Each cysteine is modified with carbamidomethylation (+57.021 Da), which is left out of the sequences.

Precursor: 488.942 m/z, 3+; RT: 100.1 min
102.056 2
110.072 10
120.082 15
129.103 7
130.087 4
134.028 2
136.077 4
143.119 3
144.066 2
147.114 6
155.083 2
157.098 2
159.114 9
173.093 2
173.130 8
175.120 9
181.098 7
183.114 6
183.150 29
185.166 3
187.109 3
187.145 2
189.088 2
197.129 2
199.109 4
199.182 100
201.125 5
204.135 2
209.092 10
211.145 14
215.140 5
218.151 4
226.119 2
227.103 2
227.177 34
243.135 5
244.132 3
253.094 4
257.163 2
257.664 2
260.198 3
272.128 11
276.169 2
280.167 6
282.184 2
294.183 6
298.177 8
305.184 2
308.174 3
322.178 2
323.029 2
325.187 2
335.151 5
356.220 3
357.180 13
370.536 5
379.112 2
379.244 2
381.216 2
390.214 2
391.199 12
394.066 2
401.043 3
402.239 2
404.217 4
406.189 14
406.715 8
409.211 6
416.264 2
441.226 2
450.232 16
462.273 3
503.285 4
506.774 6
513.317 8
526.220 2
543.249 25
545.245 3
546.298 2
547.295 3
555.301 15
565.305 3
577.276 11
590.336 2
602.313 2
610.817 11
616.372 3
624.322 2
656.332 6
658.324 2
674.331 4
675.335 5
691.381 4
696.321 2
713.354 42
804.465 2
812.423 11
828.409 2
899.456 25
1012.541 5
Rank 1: LIEPLSVGIHACR
Confidence in the match: secure, 99%
Next best: none in contention
Modifications: only the fixed ones
Molecular formula: C64H109N19O18S
Calculated monoisotopic mass: 1463.7919 Da
Matched intensity: 73%
Bond coverage: 11 of 12
Source protein: Sorbitol dehydrogenase (SORD, Q00796)
Location: 154-166
Species: Homo sapiens
Observed mass: 1463.804 Da
Order not shown by the fragments: none
Matched peaks: [(102.056, "imm(E)"), (110.072, "imm(H)"), (129.103, "VG-CO internal"), (157.098, "VG internal"), (159.114, "SV-CO internal"), (173.130, "LS-CO internal"), (175.120, "y1"), (183.114, "LS-H2O internal"), (183.150, "PL-CO internal"), (187.109, "SV internal"), (199.109, "EP-CO internal"), (199.182, "a2"), (201.125, "LS internal"), (209.092, "EP-H2O internal"), (211.145, "PL internal"), (215.140, "IE-CO internal"), (226.119, "SVG-H2O internal"), (227.103, "EP internal"), (227.177, "b2"), (243.135, "IE internal"), (244.132, "SVG internal"), (272.128, "y4(2+)"), (280.167, "PLS-H2O internal"), (298.177, "PLS internal"), (308.174, "GIH internal"), (335.151, "y2"), (356.220, "b3"), (357.180, "y6(2+)"), (370.536, "y10(3+)"), (406.189, "y3"), (406.715, "y7(2+)"), (441.226, "y8-H2O(2+)"), (450.232, "y8(2+)"), (506.774, "y9(2+)"), (526.220, "y4-NH3"), (543.249, "y4"), (546.298, "y10-H2O(2+)"), (555.301, "y10(2+)"), (610.817, "y11-H2O(2+)"), (656.332, "y5"), (696.321, "y6-NH3"), (713.354, "y6"), (812.423, "y7"), (899.456, "y8"), (1012.541, "y9")]

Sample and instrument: Sample species: Homo sapiens. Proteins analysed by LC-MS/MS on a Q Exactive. Recorded for this sample: method: Q Exactive, LC-MS/MS. Fragmentation type: HCD.